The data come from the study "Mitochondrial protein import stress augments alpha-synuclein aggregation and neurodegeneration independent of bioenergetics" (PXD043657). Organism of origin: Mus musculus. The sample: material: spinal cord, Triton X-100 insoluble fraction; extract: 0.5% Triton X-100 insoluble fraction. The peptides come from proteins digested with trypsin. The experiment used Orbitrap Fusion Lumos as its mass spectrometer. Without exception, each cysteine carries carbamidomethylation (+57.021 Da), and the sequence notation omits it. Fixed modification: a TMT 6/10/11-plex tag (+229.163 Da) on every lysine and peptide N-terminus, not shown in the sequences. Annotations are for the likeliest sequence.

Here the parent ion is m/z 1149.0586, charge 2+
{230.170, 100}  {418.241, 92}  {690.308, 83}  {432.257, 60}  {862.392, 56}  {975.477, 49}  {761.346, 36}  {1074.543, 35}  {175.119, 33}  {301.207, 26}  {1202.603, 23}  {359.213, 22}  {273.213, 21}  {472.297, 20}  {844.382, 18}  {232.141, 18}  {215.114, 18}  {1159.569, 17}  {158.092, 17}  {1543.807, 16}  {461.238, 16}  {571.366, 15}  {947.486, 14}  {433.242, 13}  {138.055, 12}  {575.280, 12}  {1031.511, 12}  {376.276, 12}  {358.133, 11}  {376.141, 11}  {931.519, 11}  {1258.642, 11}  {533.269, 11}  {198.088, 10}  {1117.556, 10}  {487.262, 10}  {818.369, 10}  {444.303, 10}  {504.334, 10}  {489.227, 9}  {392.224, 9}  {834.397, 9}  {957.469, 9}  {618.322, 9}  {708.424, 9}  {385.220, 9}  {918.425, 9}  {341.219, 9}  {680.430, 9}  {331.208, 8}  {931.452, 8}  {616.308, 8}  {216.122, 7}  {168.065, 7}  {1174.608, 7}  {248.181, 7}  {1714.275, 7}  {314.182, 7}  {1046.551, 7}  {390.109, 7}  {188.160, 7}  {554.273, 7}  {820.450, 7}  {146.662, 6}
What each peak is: 175.119 y1; 232.141 y2; 331.208 y3; 418.241 y4; 533.269 y5; 301.207 b1; 461.238 b2; 575.280 b3; 690.308 b4; 761.346 b5; 862.392 b6; 975.477 b7; 1074.543 b8; 1202.603 b9; 158.092 y1-NH3; 215.114 y2-NH3; 314.182 y3-NH3; 616.308 y6-CH4SO; 918.425 y9-CH4SO; 1031.511 y10-CH4SO; 1159.569 y11-CH4SO; 1258.642 y12-CH4SO; 1543.807 y15-CH4SO; 844.382 b6-H2O; 957.469 b7-H2O; 273.213 a1; 433.242 a2; 834.397 a6; 947.486 a7; 1046.551 a8; 1174.608 a9; 341.219 int. LVQ; 390.109 int. CND; 230.170 cleaved tag
Candidate: ACNDATLVQITSNM(+15.99)DSVGR
Assignment confidence: 0.99
Mods: oxidation on M14 | Formula: C89[13C]4H158N27[15N]O35S2 | Matched intensity: 70% | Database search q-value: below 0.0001 | Neutral mass: 2296.103 Da